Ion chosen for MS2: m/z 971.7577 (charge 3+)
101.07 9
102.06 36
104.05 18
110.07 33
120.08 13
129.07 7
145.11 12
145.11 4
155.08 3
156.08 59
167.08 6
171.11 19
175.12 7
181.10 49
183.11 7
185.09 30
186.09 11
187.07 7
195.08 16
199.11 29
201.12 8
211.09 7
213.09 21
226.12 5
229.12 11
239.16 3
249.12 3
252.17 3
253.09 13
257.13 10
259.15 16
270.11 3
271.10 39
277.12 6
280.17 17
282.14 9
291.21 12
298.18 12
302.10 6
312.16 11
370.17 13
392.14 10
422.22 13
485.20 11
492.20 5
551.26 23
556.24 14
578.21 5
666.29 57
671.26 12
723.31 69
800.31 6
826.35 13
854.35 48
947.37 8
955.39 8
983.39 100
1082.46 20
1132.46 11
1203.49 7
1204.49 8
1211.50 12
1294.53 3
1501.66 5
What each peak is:
| m/z | ion |
|---|---|
| 156.08 | y1 +H |
| 271.10 | y2 +D |
| 370.17 | y3 +V |
| 485.20 | y4 +D |
| 556.24 | y5 +A |
| 671.26 | y6 +D |
| 800.31 | y7 +E |
| 947.37 | y8 +F |
| 1132.46 | y10 +GQ |
| 1203.49 | y11 +A |
| 259.15 | b1 +[iTRAQ4plex]-N |
| 422.22 | b2 +Y |
| 551.26 | b3 +E |
| 666.29 | b4 +D |
| 723.31 | b5 +G |
| 854.35 | b6 +M |
| 983.39 | b7 +E |
| 1082.46 | b8 +V |
| 1211.50 | b9 +E |
| 253.09 | y2-H2O |
| 1294.53 | b10-H2O |
| 826.35 | a6 |
| 955.39 | a7 |
| 129.07 | internal-AG |
| 171.11 | internal-VA |
| 181.10 | internal-TP-H2O |
| 183.11 | internal-TV-H2O |
| 186.09 | internal-GQ |
| 187.07 | internal-DA |
| 199.11 | internal-TP |
| 201.12 | internal-TV |
| 229.12 | internal-EV |
| 249.12 | internal-FE-CO |
| 257.13 | internal-AGQ |
| 277.12 | internal-FE |
| 280.17 | internal-PTV-H2O |
| 298.18 | internal-PTV |
| 302.10 | internal-EDG |
| 392.14 | internal-FED |
| 101.07 | immonium Q |
| 102.06 | immonium E |
| 104.05 | immonium M |
| 110.07 | immonium H |
| 120.08 | immonium F |
| 145.11 | tag ion |
| 1204.49 | y11 iso1 |
Peptide: [iTRAQ4plex]-NYEDGMEVETTPTVAGQFEDADVDH
Est. probability: 0.99
PTMs: an iTRAQ 4-plex tag on the N-terminus
Formula: C120[13C]3H181N30[15N]O49S
Calculated mass: 2912.2416 Da
Precursor mass error: +3.3 ppm
Backbone bonds with an ion: 19 of 24
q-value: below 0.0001
Organism: Mus musculus
Residues the ladder does not order: T10-V14, G16-Q17

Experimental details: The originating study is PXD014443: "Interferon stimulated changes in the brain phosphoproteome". Sample organism: Mus musculus. Recorded for this sample: material: primary astrocytes; extract: singly phosphorylated peptides; fraction: 2. Proteins were proteolysed with trypsin. Instrument for these spectra: Q Exactive.